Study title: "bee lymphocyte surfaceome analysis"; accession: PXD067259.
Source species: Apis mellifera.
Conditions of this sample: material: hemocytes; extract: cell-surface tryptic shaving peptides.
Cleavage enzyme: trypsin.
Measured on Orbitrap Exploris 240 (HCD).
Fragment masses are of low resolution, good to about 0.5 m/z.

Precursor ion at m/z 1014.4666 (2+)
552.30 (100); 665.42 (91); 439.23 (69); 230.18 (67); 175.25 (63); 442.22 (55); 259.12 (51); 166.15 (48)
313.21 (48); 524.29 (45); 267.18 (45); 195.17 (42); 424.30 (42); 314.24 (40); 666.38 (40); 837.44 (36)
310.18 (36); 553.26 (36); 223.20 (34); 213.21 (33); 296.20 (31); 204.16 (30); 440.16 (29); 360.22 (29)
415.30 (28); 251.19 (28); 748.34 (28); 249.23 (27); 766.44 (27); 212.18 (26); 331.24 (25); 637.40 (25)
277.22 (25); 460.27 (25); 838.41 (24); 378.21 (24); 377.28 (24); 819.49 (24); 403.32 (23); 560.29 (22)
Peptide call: HGDEIITATTSNYETQTF
Estimated probability: 0.99
Mods: none
Molecular formula: C87H130N22O34
Share of listed intensity explained: 51%
Bonds covered: 9 of 17
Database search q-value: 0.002
Species: Apis mellifera
Termini: one end was not made by the enzyme
Residues the ladder does not order: H1-G2, T9-Q16
Annotated peaks:
ion	m/z
b5	552.30
b6	665.42
b4	439.23
y1	166.15
a5	524.29
y2	267.18
b2	195.17
b6 13C	666.38
b8	837.44
b3	310.18
b5 13C	553.26
b7-18	748.34
y2-18	249.23
b7	766.44
a6	637.40
b8 13C	838.41
y3-17	378.21
y3-18	377.28
b8-18	819.49